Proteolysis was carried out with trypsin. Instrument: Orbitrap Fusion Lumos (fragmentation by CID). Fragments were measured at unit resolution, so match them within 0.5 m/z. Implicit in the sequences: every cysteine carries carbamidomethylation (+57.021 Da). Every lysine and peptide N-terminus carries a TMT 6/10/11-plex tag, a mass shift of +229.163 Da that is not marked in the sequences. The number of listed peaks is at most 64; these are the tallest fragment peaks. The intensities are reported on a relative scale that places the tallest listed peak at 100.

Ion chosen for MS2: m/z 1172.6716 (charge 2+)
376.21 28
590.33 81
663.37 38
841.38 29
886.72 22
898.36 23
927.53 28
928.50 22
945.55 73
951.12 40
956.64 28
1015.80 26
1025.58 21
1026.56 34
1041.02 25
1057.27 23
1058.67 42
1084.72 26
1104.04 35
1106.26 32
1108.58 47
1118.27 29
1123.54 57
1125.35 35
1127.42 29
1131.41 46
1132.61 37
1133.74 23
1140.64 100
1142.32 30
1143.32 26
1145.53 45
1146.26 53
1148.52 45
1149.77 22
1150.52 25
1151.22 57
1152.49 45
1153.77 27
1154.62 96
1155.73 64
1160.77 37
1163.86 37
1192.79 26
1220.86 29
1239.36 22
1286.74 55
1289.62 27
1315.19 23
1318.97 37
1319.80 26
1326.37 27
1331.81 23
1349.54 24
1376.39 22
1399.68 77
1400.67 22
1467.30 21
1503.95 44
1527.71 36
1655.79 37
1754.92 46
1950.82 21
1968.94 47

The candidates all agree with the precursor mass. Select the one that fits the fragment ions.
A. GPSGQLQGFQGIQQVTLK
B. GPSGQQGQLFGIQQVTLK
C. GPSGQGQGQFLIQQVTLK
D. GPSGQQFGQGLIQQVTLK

The answer is GPSGQGQGQFLIQQVTLK, option C.

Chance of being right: 0.99
Peak identities: y1 at 376.21, y3 at 590.33, b7 at 841.38, b8 at 898.36, y6-18 at 927.53, y6 at 945.55, b9 at 1026.56, y7 at 1058.67, y8-18 at 1153.77, p-18(2+) at 1163.86, b11 at 1286.74, y9 at 1318.97, y9 M+1 at 1319.80, b12 at 1399.68, b12 M+1 at 1400.67, y11 at 1503.95, b13 at 1527.71, b14 at 1655.79, b15 at 1754.92, b17 at 1968.94